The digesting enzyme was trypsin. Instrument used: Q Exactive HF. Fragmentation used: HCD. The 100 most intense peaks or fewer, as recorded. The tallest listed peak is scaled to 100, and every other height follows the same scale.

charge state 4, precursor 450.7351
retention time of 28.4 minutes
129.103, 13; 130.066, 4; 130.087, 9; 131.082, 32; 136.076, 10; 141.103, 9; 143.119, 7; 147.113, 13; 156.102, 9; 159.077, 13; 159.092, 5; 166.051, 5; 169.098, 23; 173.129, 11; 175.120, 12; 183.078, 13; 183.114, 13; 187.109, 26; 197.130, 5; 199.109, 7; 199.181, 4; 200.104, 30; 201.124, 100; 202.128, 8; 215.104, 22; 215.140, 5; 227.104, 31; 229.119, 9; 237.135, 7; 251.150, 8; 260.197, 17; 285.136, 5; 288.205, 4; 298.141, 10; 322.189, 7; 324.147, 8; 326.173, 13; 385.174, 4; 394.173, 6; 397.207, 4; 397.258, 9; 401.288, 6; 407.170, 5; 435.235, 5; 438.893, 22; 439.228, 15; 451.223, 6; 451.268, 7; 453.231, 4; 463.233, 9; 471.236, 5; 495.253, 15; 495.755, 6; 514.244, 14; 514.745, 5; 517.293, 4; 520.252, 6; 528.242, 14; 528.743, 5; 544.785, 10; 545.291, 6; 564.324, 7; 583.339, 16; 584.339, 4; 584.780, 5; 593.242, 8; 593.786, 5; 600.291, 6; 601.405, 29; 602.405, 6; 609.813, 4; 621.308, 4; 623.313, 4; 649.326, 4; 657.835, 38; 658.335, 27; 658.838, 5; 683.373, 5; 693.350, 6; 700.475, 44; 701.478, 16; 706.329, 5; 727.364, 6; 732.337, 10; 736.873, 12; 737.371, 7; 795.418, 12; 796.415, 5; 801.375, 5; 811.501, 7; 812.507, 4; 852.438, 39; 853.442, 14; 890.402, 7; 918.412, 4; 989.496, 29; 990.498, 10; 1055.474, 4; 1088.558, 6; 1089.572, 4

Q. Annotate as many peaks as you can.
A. 129.103 = y1-H2O; 130.087 = y1-NH3; 147.113 = y1; 159.092 = imm W; 187.109 = a2; 215.104 = b2; 260.197 = y2; 298.141 = APE internal; 326.173 = PEV internal; 385.174 = SAPE internal; 397.207 = b4-H2O; 397.258 = y3; 407.170 = HGPD internal; 438.893 = y11+++; 439.228 = y11+++ iso1; 463.233 = PEVH internal; 495.253 = y8++; 495.755 = y8++ iso1; 514.244 = b14+++; 520.252 = PEVHG internal; 544.785 = y9++; 545.291 = y9++ iso1; 583.339 = y4; 584.339 = y4 iso1; 600.291 = b12-H2O++; 649.326 = y11-NH3++; 657.835 = y11++; 658.335 = y11++ iso1; 658.838 = y11++ iso2; 693.350 = y12++; 736.873 = y13++; 737.371 = y13++ iso1; 795.418 = y6; 796.415 = y6 iso1; 852.438 = y7; 853.442 = y7 iso1; 989.496 = y8; 990.498 = y8 iso1; 1088.558 = y9

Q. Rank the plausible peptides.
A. VDISAPEVHGPDWHLK (confidence 0.99)

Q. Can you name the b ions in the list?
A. b2 and b14.

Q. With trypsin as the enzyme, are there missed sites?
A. No.

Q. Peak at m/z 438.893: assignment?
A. The signal at m/z 438.893 corresponds to y11+++, namely the last 11 residues (PEVHGPDWHLK), charge 3+.

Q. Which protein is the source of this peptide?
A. AHNAK nucleoprotein (AHNAK, A0A3Q2HJF2), residues 2490 to 2505.